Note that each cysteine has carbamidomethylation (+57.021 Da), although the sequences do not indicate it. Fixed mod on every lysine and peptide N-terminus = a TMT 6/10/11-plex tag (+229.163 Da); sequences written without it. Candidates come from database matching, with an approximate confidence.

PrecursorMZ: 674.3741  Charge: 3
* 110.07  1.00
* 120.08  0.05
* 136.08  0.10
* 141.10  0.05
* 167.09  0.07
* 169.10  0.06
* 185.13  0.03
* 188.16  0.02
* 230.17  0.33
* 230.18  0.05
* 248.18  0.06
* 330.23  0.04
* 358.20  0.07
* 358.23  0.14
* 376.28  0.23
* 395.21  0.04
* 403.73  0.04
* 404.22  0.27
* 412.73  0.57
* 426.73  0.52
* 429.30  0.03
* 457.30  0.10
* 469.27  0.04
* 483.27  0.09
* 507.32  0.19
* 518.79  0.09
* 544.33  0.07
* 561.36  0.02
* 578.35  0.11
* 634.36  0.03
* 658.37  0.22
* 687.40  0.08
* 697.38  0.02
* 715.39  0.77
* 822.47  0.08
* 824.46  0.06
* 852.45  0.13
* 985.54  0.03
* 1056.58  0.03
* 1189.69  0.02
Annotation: Imm-H 110.07, b5+ 715.39, b6++ 426.73, tag ion 230.17, y1+ 376.28, b4+ 658.37, y2+ 507.32, b1+ 358.23, b6+ 852.45, y3+ 578.35, b2+ 457.30, Imm-Y 136.08, b8++ 518.79, b7++ 483.27, y5+ 822.47, a5+ 687.40, b3+ 544.33, a6+ 824.46, internal-PA 169.10, Imm-F 120.08, internal-PA-CO 141.10, a1+ 330.23, y6+ 985.54, y7+ 1056.58, a2+ 429.30, internal-IA 185.13, b5-H2O+ 697.38
Putative IDs:
1) QVSNGHIAYFPAMK [99%]
Elemental formula: C87[13C]8H147N21[15N]2O23S
Calculated mass: 2020.0970 Da
Mass error: +1.7 ppm
Bond coverage: 12 of 13
Protein: Nck-associated protein 1 (NCKAP1, Q9Y2A7)
Location: 799-812
Order not fixed by the main ion series: F10-P11

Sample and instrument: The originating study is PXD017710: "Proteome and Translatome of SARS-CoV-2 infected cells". Species: Homo sapiens. Experimental condition: run type: fraction series; material: cells; fraction: 8. Enzyme used for proteolysis: trypsin. Which instrument and fragmentation? Q Exactive HF and HCD.